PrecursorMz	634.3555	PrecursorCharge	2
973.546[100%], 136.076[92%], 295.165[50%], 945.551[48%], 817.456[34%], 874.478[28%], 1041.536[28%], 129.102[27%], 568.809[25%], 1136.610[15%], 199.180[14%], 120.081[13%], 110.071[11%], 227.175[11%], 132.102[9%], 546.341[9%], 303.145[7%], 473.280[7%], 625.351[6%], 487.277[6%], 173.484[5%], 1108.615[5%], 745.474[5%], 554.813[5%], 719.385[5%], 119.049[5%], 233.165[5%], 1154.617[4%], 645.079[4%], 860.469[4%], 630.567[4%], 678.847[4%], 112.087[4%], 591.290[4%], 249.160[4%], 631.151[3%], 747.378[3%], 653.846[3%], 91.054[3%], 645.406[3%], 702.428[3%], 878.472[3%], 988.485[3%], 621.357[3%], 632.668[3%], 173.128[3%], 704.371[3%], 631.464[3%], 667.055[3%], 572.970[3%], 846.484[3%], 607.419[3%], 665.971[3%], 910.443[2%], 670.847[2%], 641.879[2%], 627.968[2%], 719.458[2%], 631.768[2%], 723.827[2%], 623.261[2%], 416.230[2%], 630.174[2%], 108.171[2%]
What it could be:
1. ILYRVGDGVYL, probability 0.99
Chemical formula: C60H94N14O16; Calculated monoisotopic mass: 1266.6972 Da; Cleavages seen: 10 of 10; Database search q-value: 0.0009; Neutral mass: 1266.696 Da; Order taken from the database: none
Assignments: 112.087 imm(R-17) | 132.102 y1 | 136.076 imm(Y) | 199.180 a2 | 227.175 b2 | 295.165 y2 | 487.277 b9^2+ | 546.341 b4 | 568.809 b10^2+ | 625.351 parent-18^2+ | 645.406 b5 | 702.428 b6 | 817.456 b7 | 846.484 a8 | 860.469 y8-18 | 874.478 b8 | 878.472 y8 | 945.551 a9 | 973.546 b9 | 1041.536 y9 | 1108.615 a10 | 1136.610 b10 | 1154.617 y10

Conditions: The sample was obtained from Homo sapiens. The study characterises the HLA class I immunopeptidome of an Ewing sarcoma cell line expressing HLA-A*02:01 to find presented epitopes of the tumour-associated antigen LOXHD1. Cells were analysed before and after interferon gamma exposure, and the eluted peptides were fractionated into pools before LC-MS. Keep in mind that nobody digested this sample with a protease before measuring it. Which instrument and fragmentation? Orbitrap Fusion and HCD.